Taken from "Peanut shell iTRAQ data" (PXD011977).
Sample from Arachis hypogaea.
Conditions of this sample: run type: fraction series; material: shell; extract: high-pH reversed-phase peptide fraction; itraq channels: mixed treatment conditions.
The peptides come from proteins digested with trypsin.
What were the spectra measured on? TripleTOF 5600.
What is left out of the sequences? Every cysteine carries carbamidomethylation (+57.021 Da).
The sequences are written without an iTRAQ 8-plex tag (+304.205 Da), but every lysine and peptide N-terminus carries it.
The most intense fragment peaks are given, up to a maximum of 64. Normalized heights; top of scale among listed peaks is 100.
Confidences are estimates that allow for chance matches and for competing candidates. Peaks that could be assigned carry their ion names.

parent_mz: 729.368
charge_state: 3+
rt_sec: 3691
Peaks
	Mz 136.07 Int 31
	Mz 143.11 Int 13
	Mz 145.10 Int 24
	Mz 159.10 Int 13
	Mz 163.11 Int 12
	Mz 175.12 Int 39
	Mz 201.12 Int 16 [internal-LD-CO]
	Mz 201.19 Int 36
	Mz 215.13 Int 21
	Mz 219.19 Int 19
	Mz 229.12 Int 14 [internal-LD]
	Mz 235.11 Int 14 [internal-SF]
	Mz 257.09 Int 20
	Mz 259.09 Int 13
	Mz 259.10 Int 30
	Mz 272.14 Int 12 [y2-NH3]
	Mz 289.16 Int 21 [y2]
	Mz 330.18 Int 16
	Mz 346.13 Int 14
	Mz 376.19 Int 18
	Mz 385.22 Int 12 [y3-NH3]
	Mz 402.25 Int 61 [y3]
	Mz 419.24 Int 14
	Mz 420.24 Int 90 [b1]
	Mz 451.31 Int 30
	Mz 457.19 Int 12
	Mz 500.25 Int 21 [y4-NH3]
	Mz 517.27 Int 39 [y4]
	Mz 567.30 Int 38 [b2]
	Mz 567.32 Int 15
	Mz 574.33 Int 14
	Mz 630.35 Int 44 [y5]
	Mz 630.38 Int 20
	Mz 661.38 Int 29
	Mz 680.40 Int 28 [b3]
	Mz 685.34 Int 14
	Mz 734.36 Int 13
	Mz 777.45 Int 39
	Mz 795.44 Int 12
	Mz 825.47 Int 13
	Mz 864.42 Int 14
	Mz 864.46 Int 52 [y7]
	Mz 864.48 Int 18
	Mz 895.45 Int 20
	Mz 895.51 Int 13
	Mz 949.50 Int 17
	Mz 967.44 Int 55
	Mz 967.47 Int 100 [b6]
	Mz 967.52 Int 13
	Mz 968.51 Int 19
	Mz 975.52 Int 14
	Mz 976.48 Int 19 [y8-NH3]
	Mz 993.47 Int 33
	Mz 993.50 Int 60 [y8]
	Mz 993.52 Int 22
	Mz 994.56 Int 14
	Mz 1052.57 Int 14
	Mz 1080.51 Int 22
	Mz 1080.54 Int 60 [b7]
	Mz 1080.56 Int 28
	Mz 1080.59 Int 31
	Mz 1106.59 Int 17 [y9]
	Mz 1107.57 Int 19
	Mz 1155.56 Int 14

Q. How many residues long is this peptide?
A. The peptide has 16 residues.

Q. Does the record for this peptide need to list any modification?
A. Reportable modification: yes; deamidation on N1.

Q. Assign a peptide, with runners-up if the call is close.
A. N(+0.98)FLDGDLIESFLDLNR 99%

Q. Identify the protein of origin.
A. DNA damage-binding protein 1 (Ahy_A03g012983, A0A445DUK9), residues 1045 to 1060 (shared; other genes: 1).